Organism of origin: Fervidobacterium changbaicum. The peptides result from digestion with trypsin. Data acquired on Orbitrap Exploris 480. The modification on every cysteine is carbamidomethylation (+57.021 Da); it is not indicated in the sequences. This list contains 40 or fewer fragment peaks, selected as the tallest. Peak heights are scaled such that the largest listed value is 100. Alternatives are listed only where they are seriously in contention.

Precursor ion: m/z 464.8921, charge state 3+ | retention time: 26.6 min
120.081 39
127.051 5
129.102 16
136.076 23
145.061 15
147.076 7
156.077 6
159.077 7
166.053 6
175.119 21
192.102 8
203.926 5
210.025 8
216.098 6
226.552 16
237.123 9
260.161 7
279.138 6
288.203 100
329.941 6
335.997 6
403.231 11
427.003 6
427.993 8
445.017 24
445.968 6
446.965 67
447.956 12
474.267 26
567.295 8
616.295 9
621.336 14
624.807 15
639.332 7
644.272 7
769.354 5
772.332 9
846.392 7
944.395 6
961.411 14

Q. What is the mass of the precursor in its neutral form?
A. From (m/z − 1.00728) × 3 we get 1391.654 Da.

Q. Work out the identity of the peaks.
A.
175.119,y1 +R
288.203,y2 +I
403.231,y3 +D
474.267,y4 +A
621.336,y5 +F
567.295,y10^2
624.807,y11^2 +D
145.061,b2 +GS
644.272,b7
772.332,b8 +Q
616.295,y11-17^2
127.051,b2-18
120.081,immonium F

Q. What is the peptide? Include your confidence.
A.
1. GSDGRGNQFADIR, 0.99

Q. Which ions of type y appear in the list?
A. y1, y2, y3, y4, y5, y10 and y11.

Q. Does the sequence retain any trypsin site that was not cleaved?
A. Missed sites: 1, after R5.

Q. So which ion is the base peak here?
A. Ion y2 is the peak at m/z 288.203: the last 2 residues (IR), charge 1+.

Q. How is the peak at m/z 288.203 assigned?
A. That peak, m/z 288.203, is y2: the last 2 residues (IR), charge 1+.